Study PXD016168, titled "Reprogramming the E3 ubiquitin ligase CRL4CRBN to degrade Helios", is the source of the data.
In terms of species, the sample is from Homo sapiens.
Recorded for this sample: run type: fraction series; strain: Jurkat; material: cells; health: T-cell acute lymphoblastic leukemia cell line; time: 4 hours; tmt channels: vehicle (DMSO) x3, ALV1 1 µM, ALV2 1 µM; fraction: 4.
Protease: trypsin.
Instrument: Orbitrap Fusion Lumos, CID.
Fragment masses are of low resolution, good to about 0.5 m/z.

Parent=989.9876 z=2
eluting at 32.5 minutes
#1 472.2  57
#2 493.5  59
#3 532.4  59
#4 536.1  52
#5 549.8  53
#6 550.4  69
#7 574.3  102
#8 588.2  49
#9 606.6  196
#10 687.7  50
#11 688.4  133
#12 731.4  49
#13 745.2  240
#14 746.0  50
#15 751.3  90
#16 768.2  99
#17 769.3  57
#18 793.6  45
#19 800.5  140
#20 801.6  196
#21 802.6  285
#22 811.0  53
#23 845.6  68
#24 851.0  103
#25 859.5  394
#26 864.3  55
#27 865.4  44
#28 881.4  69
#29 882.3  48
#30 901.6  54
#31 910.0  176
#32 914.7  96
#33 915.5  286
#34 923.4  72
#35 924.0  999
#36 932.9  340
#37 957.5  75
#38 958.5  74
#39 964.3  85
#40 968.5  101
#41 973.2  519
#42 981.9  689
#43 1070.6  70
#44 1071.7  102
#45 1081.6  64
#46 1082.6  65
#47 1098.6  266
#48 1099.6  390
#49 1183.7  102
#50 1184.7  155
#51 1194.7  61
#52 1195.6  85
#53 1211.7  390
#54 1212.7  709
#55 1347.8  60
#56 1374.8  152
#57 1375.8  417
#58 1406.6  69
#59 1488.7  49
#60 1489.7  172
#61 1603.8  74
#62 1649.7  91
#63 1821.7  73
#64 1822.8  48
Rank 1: (tmt)-TSRPENAIIYNNNED
Probability correct: 99%
Molecular formula: C80[13C]4H132N23[15N]O31
Mass error: +0.6 ppm
Share of listed intensity explained: 31%
Bond coverage: 6 of 14
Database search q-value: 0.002
Source protein: Transketolase (TKT, P29401)
Residues: 472-486
Specificity: one end was not made by the enzyme
Annotated peaks:
* 981.9 = parent-17^2
* 1211.7 = b9
* 1098.6 = b8
* 606.6 = b9^2
* 1374.8 = b10
* 800.5 = b5
* 688.4 = b10^2
* 1183.7 = a9
* 574.3 = b3
* 968.5 = b7-17
* 768.2 = y6
* 914.7 = b6 or b14-18^2
* 751.3 = y6-17
* 957.5 = a7
* 1070.6 = a8
* 881.4 = y7
* 1081.6 = b8-17
* 1194.7 = b9-17
* 769.3 = y6 isotope
* 864.3 = y7-17
* 549.8 = b8^2
* 1488.7 = b11
* 588.2 = y5-17
* 882.3 = y7 isotope